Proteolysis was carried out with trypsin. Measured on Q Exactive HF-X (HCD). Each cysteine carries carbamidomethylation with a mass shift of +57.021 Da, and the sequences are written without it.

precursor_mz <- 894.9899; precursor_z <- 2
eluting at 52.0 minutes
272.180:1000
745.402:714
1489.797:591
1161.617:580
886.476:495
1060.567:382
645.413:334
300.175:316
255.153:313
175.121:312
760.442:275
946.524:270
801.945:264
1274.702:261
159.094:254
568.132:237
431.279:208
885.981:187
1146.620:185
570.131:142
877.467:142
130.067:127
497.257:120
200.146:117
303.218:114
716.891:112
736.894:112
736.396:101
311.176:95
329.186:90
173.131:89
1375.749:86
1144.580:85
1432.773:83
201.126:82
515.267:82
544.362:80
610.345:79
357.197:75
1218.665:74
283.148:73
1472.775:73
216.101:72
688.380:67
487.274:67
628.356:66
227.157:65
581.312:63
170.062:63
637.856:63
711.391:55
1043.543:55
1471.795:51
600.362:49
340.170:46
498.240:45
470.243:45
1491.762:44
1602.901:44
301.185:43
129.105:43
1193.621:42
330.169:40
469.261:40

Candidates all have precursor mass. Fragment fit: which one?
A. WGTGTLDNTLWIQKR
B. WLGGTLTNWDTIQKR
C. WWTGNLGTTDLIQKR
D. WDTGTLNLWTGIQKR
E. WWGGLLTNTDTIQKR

The answer is B, WLGGTLTNWDTIQKR. Matched b and y ions: 5 for A, 23 for B, 5 for C, 5 for D and 7 for E.

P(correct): 0.99
Labelled peaks: 175.121 (y1+) | 303.218 (y2+) | 431.279 (y3+) | 544.362 (y4+) | 645.413 (y5+) | 760.442 (y6+) | 946.524 (y7+) | 1060.567 (y8+) | 1161.617 (y9+) | 581.312 (y9++) | 1274.702 (y10+) | 637.856 (y10++) | 1375.749 (y11+) | 688.380 (y11++) | 1432.773 (y12+) | 716.891 (y12++) | 1489.797 (y13+) | 745.402 (y13++) | 801.945 (y14++) | 300.175 (b2+) | 357.197 (b3+) | 515.267 (b5+) | 628.356 (b6+) | 1043.543 (y8-NH3+) | 1144.580 (y9-NH3+) | 1471.795 (y13-H2O+) | 1472.775 (y13-NH3+) | 736.396 (y13-H2O++) | 736.894 (y13-NH3++) | 497.257 (b5-H2O+) | 610.345 (b6-H2O+) | 711.391 (b7-H2O+) | 272.180 (a2+) | 487.274 (a5+) | 600.362 (a6+) | 885.981 (p-H2O++) | 886.476 (p-NH3++) | 216.101 (int. TN) | 311.176 (int. LTN-H2O) | 329.186 (int. LTN) | 330.169 (int. DTI) | 159.094 (immonium W)